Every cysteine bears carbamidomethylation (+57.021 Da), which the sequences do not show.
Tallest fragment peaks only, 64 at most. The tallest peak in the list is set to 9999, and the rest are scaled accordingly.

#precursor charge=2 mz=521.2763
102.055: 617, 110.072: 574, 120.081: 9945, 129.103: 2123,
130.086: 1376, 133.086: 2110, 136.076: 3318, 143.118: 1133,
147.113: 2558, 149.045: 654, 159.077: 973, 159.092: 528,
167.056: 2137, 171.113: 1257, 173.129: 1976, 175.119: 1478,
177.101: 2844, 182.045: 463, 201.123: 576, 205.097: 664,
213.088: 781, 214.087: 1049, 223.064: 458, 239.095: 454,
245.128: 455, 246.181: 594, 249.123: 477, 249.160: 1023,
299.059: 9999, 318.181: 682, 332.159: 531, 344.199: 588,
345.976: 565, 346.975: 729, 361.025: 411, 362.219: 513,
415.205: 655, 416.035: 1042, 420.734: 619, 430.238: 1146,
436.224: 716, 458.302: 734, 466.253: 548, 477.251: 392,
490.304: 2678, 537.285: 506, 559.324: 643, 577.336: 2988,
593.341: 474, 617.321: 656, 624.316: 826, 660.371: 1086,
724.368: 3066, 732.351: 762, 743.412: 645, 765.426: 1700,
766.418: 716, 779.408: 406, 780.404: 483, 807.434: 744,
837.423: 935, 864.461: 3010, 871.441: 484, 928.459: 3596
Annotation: imm(F) at 120.081; y(1)-H2O at 129.103; y(1)-NH3 at 130.086; a(2) at 143.118; y(1) at 147.113; b(2) at 171.113; y(2) at 246.181; b(3) at 318.181; SPF internal at 332.159; PFV internal at 344.199; y(7)²⁺ at 436.224; y(4) at 490.304; y(5)-H2O at 559.324; y(5) at 577.336; y(6)-CH4SO at 660.371; y(6) at 724.368; y(8)-CH4SO at 864.461; y(7) at 871.441; y(8) at 928.459
Candidate: LGFM[+15.9949]SPFVK
Match probability: 99%
Other candidates: none
Modified residues: oxidation on M4 | Chemical formula: C50H76N10O12S | Precursor error: +1.5 ppm | Bonds covered: 7 of 8 | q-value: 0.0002 | Source protein: Dihydrolipoamide acetyltransferase component of pyruvate dehydrogenase complex (Tb11.01.3550, Q383B2) | Position in protein: 209-217 | Measured neutral mass: 1040.538 Da

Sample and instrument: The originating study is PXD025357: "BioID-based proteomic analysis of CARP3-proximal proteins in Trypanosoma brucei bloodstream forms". Organism of origin: Trypanosoma brucei. The study asks which proteins lie close to the flagellar tip protein CARP3, which is needed for social motility and tsetse fly salivary gland colonization in Trypanosoma brucei. Sample details: material: cells; time: bloodstream form. For digestion, trypsin was used. Run on Q Exactive. Fragment peaks have been charge-reduced to 1+ wherever their charge could be determined.